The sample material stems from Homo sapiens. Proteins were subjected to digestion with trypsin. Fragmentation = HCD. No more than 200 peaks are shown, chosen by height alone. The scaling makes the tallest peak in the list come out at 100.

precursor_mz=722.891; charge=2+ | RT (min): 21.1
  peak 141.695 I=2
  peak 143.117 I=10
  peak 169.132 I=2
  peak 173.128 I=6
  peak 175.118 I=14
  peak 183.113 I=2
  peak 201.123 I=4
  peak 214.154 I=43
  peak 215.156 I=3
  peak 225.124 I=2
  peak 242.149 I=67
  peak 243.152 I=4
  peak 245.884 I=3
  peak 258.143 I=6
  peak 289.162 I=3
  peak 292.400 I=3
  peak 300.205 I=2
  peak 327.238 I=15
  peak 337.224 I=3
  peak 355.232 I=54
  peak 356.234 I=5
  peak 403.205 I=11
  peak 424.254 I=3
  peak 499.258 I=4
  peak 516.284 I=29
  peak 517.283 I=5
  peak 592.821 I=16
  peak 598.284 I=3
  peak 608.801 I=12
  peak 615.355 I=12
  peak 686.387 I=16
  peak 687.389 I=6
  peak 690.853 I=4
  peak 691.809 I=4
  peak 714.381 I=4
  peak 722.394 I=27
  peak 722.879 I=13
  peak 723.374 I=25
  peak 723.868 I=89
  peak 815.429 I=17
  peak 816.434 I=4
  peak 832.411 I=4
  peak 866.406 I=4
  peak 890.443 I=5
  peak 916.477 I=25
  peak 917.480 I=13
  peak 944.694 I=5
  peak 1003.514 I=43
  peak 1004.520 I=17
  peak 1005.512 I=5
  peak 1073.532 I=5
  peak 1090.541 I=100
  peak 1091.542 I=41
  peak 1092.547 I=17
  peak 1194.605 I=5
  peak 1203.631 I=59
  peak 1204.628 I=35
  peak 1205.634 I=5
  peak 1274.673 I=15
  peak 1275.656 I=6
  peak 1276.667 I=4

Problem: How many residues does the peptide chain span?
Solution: Residue count: 13.

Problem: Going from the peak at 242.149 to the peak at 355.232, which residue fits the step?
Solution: gap=113.083; residue=leucine or isoleucine (L/I); residue mass=113.084

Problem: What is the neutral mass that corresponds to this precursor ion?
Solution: 1443.767 Da, calculated as (m/z − 1.00728) × 2.

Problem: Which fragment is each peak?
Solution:
- 143.117: a1
- 173.128: internal IS-CO
- 175.118: y1
- 183.113: internal IS-H2O
- 201.123: internal IS
- 214.154: a2
- 215.156: a2 13C
- 225.124: b2-NH3
- 242.149: b2
- 243.152: b2 13C
- 289.162: y2
- 327.238: a3
- 337.224: b3-H2O
- 355.232: b3
- 356.234: b3 13C
- 403.205: y3
- 424.254: b4-H2O
- 499.258: y4-NH3
- 516.284: y4
- 517.283: y4 13C
- 615.355: y5
- 686.387: y6
- 687.389: y6 13C
- 714.381: precursor-NH3²⁺
- 815.429: y7
- 816.434: y7 13C
- 916.477: y8
- 917.480: y8 13C
- 1003.514: y9
- 1004.520: y9 13C
- 1073.532: y10-NH3
- 1090.541: y10
- 1091.542: y10 13C
- 1092.547: y10 13C2
- 1203.631: y11
- 1204.628: y11 13C
- 1205.634: y11 13C2
- 1274.673: y12

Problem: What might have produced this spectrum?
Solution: (ac)-KAISSTEAVLNNR
Confidence: 0.99
Could also be: nothing close

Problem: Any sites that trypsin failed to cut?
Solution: Missed cleavages: 1; C-terminal to K1.

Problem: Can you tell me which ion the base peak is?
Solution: The identity of the m/z 1090.541 peak is y10: the last 10 residues (SSTEAVLNNR), charge 1+.